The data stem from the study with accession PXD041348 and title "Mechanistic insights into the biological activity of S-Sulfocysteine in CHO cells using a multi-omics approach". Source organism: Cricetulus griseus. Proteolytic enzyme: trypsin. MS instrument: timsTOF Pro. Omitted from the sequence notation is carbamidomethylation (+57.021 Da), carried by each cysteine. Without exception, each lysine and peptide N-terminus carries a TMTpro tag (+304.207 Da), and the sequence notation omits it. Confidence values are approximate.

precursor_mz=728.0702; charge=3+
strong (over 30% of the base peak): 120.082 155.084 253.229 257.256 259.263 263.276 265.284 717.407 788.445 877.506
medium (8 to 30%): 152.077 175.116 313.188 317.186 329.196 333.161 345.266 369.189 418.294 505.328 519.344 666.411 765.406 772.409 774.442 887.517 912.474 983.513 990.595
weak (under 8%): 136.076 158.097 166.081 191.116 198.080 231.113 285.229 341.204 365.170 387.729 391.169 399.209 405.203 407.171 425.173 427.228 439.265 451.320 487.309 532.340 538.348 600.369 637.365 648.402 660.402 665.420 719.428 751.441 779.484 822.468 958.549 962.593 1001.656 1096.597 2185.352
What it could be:
- LSPDAVAQLAFQMAFLR - 0.99
Share of listed intensity explained: 31%
Bond coverage: 11 of 16
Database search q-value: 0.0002
Protein match: Carnitine O-palmitoyltransferase 2, mitochondrial (Cpt2, G3GTN3)
Position in protein: 462-478
Precursor neutral mass: 2181.189 Da
Fragment matches:
immonium F 120.082
y_1+ 175.116
internal AQL 313.188
internal FQM 407.171
b_1+ 418.294
b_2+ 505.328
b_4+ 717.407
y_6+ 765.406
b_5+ 788.445
b_6+ 887.517
y_7+ 912.474
b_7+ 958.549
y_8+ 983.513
y_9+ 1096.597